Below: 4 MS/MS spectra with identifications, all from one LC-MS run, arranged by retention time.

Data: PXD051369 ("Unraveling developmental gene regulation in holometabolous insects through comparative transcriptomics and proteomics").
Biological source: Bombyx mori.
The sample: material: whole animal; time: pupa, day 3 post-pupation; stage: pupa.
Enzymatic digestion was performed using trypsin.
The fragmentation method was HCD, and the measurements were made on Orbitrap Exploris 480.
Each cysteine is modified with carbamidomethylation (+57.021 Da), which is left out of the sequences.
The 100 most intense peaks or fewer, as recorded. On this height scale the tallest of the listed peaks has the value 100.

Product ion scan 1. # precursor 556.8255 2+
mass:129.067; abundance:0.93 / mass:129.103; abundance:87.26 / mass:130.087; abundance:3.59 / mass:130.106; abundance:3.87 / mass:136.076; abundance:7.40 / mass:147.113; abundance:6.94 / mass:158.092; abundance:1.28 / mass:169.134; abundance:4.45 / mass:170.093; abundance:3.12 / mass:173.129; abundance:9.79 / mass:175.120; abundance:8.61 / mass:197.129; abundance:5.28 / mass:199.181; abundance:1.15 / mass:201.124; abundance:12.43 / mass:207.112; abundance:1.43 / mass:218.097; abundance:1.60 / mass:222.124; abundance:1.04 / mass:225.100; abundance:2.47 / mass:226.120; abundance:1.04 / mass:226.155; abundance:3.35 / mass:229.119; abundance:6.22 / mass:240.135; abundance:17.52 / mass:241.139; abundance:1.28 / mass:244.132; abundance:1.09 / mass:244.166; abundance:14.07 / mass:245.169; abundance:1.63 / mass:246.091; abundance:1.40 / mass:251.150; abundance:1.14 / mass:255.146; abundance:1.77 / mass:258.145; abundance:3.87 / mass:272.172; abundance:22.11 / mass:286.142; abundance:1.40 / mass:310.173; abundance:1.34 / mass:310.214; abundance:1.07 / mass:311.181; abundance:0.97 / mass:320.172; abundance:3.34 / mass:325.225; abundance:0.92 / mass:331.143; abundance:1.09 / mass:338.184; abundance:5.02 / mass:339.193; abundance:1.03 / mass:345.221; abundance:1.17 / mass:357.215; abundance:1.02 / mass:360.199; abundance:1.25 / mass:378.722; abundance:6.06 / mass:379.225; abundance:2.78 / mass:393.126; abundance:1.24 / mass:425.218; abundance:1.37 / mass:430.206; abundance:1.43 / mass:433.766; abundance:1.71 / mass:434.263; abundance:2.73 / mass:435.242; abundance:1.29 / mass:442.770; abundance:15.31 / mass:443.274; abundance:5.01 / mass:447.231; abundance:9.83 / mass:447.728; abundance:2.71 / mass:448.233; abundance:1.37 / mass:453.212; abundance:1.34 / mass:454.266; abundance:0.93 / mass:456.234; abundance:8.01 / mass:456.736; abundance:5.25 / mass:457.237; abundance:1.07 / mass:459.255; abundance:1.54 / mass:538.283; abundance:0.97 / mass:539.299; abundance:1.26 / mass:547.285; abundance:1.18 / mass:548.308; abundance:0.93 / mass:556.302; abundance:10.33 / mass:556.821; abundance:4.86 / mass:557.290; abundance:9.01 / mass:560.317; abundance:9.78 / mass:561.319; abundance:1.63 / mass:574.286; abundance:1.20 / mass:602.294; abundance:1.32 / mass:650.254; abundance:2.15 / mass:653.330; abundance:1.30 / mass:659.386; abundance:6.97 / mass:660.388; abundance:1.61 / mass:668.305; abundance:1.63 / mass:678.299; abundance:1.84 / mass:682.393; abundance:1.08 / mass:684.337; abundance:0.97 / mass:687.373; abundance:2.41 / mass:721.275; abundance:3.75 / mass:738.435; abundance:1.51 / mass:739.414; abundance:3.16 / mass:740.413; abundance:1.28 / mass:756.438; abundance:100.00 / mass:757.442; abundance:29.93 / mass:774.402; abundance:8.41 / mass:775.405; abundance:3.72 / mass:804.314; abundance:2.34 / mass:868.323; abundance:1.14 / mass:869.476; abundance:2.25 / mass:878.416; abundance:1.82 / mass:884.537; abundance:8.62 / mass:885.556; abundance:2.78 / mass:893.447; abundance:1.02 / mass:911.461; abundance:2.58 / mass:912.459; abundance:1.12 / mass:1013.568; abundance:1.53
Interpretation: VEKPVLSGQR (99%)
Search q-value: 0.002
Protein's organism: Bombyx mori
Stretches of unproven order: G8-Q9
Interpreted peaks: 158.092 y1-NH3 | 169.134 internal-PV-CO | 175.120 y1 | 197.129 internal-PV | 201.124 a2 | 226.155 internal-KP | 229.119 b2 | 240.135 internal-EK-H2O | 241.139 internal-EK-H2O iso1 | 258.145 internal-EK | 310.214 internal-PVL | 325.225 internal-KPV | 357.215 b3 | 360.199 y3 | 378.722 y7++ | 379.225 y7++ iso1 | 430.206 y4-NH3 | 433.766 y8-H2O++ | 442.770 y8++ | 443.274 y8++ iso1 | 447.231 y4 | 448.233 y4 iso1 | 454.266 b4 | 548.308 precursor-NH3++ | 560.317 y5 | 561.319 y5 iso1 | 659.386 y6 | 660.388 y6 iso1 | 738.435 y7-H2O | 739.414 y7-NH3 | 740.413 y7-NH3 iso1 | 756.438 y7 | 757.442 y7 iso1 | 884.537 y8 | 1013.568 y9
Further peaks fit a co-eluting peptide: SLHSLDNTPK [z=2] - 147.113 y1 | 244.166 y2 | 338.184 b3 | 425.218 b4 | 459.255 y4 | 574.286 y5 | 653.330 b6 | 687.373 y6 | 774.402 y7 | 911.461 y8

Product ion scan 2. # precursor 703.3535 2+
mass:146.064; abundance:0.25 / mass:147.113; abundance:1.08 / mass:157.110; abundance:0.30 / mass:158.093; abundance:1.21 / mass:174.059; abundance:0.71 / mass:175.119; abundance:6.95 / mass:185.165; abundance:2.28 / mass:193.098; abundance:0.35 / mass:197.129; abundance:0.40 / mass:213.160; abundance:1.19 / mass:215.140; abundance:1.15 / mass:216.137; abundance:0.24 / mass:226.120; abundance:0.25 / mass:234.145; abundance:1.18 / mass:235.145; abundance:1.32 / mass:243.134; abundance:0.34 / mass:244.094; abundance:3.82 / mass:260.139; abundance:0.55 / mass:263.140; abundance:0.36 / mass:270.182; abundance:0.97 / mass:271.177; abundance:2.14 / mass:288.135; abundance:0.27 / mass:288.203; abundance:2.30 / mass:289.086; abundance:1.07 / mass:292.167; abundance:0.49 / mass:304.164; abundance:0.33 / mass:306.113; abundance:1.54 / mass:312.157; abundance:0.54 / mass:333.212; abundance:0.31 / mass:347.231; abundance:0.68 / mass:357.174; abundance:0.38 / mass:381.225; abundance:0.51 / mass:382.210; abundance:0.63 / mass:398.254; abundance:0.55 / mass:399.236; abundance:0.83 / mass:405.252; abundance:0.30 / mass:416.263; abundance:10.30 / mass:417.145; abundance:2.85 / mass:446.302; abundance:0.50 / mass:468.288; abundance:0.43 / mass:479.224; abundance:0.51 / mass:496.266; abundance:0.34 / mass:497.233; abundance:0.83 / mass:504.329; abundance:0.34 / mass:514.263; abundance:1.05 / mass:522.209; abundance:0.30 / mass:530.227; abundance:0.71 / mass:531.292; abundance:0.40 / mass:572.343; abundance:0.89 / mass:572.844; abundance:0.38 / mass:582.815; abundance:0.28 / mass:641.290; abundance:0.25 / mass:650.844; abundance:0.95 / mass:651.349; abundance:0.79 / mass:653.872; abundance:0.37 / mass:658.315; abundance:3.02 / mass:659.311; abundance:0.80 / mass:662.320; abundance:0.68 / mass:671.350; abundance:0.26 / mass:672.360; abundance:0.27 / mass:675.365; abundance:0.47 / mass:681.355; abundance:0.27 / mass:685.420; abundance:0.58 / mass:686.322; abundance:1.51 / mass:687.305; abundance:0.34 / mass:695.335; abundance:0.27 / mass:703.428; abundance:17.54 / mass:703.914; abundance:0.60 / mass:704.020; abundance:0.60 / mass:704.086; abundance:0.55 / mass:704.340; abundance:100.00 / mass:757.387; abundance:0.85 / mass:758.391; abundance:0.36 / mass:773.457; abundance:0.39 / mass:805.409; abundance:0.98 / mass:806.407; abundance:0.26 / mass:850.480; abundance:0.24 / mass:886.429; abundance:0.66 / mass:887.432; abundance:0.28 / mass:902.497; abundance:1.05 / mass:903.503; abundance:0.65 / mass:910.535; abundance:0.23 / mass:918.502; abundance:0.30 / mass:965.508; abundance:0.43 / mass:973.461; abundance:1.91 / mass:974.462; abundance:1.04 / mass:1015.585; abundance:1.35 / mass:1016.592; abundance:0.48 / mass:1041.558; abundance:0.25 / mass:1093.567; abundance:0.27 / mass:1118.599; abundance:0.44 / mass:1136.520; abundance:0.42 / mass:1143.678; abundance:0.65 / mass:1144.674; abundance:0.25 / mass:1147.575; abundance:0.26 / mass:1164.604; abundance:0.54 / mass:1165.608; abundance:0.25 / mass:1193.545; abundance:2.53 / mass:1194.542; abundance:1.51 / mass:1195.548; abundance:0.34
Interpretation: VLGYSEVPQEER (99%)
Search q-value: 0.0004
Protein's organism: Bombyx mori
Stretches of unproven order: V1-L2, P8-E10
Interpreted peaks: 157.110 y1-H2O | 158.093 y1-NH3 | 175.119 y1 | 185.165 a2 | 213.160 b2 | 270.182 b3 | 304.164 y2 | 641.290 y5-NH3 | 658.315 y5 | 757.387 y6 | 758.391 y6 iso1 | 886.429 y7 | 887.432 y7 iso1 | 973.461 y8 | 974.462 y8 iso1 | 1136.520 y9 | 1193.545 y10 | 1194.542 y10 iso1 | 1195.548 y10 iso2
Further peaks fit a co-eluting peptide: VYKLENNVVLSK [z=2] - 147.113 y1 | 234.145 y2 | 263.140 b2 | 347.231 y3 | 446.302 y4 | 773.457 y7 | 902.497 y8 | 1015.585 y9 | 1143.678 y10

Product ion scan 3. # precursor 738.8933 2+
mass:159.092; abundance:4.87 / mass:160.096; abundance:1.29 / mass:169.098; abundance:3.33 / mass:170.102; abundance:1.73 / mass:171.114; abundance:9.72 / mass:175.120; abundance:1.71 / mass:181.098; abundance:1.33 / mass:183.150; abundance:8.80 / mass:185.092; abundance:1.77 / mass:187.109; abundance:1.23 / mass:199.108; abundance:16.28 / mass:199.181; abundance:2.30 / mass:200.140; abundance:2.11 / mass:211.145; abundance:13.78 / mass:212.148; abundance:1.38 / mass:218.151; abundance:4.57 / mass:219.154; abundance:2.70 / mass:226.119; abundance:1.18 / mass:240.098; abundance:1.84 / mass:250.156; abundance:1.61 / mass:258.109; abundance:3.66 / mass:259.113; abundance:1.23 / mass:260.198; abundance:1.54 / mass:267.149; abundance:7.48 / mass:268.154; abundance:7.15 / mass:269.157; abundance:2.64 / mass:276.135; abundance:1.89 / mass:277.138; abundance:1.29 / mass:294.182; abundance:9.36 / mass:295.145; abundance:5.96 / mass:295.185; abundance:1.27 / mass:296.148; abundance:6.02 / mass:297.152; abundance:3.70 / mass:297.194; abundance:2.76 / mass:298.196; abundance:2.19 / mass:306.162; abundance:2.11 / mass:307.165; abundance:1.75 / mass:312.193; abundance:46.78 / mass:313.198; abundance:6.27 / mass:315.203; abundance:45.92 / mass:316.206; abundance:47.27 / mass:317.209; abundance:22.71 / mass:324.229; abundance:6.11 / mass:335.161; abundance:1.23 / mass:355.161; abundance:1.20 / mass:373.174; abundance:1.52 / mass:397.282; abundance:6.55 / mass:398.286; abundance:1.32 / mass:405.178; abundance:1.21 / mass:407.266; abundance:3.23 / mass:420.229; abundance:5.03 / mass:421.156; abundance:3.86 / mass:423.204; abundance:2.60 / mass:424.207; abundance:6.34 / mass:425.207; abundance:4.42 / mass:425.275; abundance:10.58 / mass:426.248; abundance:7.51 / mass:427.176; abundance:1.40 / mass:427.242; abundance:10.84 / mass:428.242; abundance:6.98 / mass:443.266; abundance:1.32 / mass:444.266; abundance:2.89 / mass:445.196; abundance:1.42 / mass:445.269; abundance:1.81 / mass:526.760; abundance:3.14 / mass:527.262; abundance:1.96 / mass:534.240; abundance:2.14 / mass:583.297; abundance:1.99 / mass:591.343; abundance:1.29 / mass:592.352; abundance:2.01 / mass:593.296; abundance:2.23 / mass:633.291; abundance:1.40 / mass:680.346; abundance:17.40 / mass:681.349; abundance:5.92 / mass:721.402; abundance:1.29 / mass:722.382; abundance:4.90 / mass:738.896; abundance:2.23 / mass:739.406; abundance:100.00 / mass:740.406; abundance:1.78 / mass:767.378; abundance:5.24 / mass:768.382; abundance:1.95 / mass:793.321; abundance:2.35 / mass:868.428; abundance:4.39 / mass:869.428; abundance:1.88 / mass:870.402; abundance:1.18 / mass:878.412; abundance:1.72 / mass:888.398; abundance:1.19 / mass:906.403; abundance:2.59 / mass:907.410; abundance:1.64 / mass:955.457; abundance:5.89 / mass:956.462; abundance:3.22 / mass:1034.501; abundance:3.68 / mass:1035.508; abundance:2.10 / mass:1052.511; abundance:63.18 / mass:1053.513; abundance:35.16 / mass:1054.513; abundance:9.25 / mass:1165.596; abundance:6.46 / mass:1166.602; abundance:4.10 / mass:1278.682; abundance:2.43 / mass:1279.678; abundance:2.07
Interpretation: TPLLPSTSPYCLK (99%)
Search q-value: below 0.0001
Stretches of unproven order: T1-P2, L12-K13
Interpreted peaks: 171.114 a2 | 181.098 b2-H2O | 183.150 internal-PL-CO | 185.092 internal-PS | 199.108 b2 | 211.145 internal-PL | 212.148 internal-PL iso1 | 260.198 y2 | 294.182 b3-H2O | 295.185 b3-H2O iso1 | 312.193 b3 | 313.198 b3 iso1 | 324.229 internal-PLL | 373.174 internal-PSTS | 397.282 a4 | 398.286 a4 iso1 | 407.266 b4-H2O | 420.229 y3 | 421.156 internal-PYC | 425.275 b4 | 526.760 y9++ | 527.262 y9++ iso1 | 534.240 internal-PYCL | 583.297 y4 | 633.291 internal-PSTSPY | 680.346 y5 | 681.349 y5 iso1 | 738.896 precursor++ | 767.378 y6 | 768.382 y6 iso1 | 868.428 y7 | 869.428 y7 iso1 | 955.457 y8 | 956.462 y8 iso1 | 1034.501 y9-H2O | 1035.508 y9-H2O iso1 | 1052.511 y9 | 1053.513 y9 iso1 | 1054.513 y9 iso2 | 1165.596 y10 | 1166.602 y10 iso1 | 1278.682 y11 | 1279.678 y11 iso1

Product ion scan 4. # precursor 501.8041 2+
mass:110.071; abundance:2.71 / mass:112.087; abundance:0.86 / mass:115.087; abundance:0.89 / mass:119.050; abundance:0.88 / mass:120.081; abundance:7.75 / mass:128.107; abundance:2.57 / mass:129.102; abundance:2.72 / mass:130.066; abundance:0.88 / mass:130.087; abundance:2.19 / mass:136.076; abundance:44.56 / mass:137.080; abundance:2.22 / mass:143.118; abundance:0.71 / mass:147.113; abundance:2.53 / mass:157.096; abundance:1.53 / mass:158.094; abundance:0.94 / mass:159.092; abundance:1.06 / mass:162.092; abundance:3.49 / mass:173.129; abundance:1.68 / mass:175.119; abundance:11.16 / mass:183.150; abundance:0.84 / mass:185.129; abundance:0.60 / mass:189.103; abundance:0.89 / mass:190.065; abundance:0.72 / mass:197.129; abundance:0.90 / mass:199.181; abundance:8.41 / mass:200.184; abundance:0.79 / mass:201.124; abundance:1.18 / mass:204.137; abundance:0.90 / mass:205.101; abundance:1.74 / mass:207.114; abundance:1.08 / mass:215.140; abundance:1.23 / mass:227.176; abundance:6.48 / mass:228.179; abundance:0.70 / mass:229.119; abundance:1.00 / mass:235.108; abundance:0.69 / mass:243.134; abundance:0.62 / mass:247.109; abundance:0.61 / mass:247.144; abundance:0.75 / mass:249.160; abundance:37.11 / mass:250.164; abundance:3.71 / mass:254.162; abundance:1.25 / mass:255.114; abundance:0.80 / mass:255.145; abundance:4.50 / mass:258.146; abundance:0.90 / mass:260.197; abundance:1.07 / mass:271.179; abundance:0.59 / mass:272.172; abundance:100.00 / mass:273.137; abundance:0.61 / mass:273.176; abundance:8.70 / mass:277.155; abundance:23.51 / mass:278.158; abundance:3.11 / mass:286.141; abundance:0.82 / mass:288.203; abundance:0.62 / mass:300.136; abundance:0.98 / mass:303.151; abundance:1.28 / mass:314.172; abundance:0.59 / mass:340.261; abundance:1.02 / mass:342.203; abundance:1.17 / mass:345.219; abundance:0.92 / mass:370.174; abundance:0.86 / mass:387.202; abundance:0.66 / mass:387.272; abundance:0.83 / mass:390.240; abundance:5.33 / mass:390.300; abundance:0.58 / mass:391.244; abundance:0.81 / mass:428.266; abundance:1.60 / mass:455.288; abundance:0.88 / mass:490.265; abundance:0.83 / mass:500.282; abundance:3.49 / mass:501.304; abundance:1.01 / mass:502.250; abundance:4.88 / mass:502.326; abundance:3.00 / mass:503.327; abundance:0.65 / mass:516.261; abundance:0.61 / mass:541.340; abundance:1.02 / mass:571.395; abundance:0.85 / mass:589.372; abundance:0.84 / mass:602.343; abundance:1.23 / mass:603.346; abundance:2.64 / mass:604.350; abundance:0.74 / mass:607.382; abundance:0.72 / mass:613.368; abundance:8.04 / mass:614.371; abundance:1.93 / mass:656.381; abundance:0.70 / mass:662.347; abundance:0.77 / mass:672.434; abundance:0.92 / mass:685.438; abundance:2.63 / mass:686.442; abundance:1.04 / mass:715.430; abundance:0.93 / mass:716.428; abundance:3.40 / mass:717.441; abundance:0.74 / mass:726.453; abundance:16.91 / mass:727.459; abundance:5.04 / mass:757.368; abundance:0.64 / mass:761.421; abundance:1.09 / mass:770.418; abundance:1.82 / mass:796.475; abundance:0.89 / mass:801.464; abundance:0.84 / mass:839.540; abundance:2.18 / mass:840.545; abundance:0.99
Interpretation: YLLLLDPR (95%)
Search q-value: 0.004
Stretches of unproven order: none
Interpreted peaks: 112.087 R-NH3 immonium | 136.076 Y immonium | 137.080 Y immonium iso1 | 158.094 y1-NH3 | 175.119 y1 | 199.181 internal-LL-CO | 200.184 internal-LL-CO iso1 | 201.124 internal-LD-CO | 227.176 internal-LL | 228.179 internal-LL iso1 | 229.119 internal-LD | 249.160 a2 | 250.164 a2 iso1 | 254.162 y2-H2O | 255.145 y2-NH3 | 272.172 y2 | 273.176 y2 iso1 | 277.155 b2 | 278.158 b2 iso1 | 340.261 internal-LLL | 342.203 internal-LLD | 370.174 y3-NH3 | 387.202 y3 | 390.240 b3 | 391.244 b3 iso1 | 455.288 internal-LLLD | 613.368 y5 | 614.371 y5 iso1 | 726.453 y6 | 727.459 y6 iso1 | 839.540 y7 | 840.545 y7 iso1